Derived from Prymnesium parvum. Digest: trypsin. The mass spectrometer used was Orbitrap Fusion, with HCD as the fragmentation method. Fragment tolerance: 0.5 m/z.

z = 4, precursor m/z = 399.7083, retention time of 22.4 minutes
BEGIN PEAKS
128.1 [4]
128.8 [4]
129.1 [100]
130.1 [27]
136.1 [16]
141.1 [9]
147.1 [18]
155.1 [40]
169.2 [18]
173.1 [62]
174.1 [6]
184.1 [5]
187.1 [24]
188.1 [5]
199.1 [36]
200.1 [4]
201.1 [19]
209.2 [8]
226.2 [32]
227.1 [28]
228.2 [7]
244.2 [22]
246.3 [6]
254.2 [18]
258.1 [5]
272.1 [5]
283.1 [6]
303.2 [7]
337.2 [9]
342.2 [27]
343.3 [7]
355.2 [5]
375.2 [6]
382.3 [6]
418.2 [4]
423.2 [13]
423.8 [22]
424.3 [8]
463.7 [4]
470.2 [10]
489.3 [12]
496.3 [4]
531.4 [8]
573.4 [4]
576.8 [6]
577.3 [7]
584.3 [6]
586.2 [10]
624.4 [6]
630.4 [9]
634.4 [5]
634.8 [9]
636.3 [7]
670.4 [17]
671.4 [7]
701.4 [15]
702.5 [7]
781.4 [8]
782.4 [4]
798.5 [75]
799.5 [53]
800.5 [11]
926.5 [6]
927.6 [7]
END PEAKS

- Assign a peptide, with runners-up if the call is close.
  AEGAPEDKPAVRPMK
ID confidence: confident

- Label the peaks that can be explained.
  129.1 -> y1-H2O | 147.1 -> y1 | 173.1 -> a2 | 201.1 -> b2 | 258.1 -> b3 | 375.2 -> y3 | 423.2 -> y11+++ | 531.4 -> y4 | 586.2 -> y10++ | 630.4 -> y5 | 634.8 -> y11++ | 701.4 -> y6 | 702.5 -> y6 iso1 | 781.4 -> b8-NH3 or y7-NH3 | 798.5 -> y7 | 926.5 -> y8

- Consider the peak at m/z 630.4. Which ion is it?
  Identity of m/z 630.4: y5 - the last 5 residues (VRPMK), charge 1+.